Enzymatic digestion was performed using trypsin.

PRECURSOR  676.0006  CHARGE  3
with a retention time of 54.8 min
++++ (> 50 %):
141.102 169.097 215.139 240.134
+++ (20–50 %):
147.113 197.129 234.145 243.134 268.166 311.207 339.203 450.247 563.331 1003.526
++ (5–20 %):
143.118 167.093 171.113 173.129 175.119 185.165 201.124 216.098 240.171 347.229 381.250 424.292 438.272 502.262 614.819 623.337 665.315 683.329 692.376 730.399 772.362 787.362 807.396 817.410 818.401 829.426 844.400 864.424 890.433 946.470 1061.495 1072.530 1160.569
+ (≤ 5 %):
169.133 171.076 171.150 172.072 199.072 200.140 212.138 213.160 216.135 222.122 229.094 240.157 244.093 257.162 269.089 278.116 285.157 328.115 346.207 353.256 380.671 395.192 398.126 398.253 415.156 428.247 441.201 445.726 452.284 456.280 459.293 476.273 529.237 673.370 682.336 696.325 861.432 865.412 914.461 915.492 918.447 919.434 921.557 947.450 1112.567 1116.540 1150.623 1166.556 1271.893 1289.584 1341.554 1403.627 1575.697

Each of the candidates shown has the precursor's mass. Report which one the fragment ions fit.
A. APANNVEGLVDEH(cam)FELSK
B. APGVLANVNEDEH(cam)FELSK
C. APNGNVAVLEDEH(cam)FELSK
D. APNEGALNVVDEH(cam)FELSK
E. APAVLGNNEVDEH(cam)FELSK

E; APAVLGNNEVDEH(cam)FELSK.

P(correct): 0.90
Peak labels:
141.102	a2
147.113	y1
169.097	b2
212.138	a3
216.135	y2-H2O
222.122	b3-H2O
234.145	y2
240.134	b3
268.166	int. PAV
285.157	int. LGN
311.207	a4
339.203	b4
347.229	y3
381.250	int. PAVL
415.156	int. GNNE
424.292	a5
438.272	int. PAVLG
452.284	b5
476.273	y4
623.337	y5
817.410	y6
844.400	y14++
946.470	y7
1061.495	y8
1160.569	y9
1289.584	y10
1403.627	b13